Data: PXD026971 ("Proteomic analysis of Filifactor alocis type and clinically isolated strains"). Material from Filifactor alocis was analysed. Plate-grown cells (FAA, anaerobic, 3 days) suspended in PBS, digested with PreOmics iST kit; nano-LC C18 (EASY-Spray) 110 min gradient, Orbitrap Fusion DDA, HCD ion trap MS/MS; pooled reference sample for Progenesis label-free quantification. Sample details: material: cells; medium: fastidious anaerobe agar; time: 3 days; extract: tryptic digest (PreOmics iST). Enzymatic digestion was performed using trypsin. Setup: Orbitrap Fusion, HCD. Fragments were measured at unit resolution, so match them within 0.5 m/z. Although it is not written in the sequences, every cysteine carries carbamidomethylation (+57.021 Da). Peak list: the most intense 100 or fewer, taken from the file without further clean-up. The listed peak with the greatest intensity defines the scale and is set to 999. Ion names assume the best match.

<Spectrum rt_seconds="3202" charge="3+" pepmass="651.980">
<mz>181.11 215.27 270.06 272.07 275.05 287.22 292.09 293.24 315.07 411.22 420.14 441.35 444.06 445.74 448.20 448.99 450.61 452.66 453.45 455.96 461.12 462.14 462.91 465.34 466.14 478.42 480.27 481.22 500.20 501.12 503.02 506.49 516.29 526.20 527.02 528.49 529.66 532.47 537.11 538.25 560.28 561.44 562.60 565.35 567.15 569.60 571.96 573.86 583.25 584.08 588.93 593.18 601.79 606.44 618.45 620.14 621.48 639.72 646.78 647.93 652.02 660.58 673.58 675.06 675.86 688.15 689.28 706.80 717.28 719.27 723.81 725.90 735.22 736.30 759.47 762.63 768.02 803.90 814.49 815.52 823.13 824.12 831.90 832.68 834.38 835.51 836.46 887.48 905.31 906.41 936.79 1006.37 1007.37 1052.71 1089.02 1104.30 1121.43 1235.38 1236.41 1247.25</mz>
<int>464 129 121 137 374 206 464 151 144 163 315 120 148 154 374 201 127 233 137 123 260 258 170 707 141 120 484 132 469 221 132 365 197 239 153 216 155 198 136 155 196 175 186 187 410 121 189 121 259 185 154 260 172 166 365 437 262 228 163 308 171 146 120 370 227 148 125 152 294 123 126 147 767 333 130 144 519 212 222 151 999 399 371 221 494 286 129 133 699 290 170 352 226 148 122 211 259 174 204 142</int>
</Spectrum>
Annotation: {"275.05": "y_2", "292.09": "b_2", "420.14": "b_3", "618.45": "y_11^2", "620.14": "y_5", "675.06": "y_12^2", "719.27": "b_5", "735.22": "y_6", "736.30": "y_6 13C", "768.02": "y_13^2", "831.90": "y_14^2", "834.38": "y_7", "835.51": "y_7 13C", "905.31": "y_8", "906.41": "y_8 13C", "1006.37": "y_9", "1007.37": "y_9 13C", "1121.43": "y_10", "1235.38": "y_11"}
First choice: YQQWLNDTAVDDETKK
Match confidence: secure
Formula: C85H128N22O31
Monoisotopic mass: 1952.9116 Da
Measured neutral mass: 1952.918 Da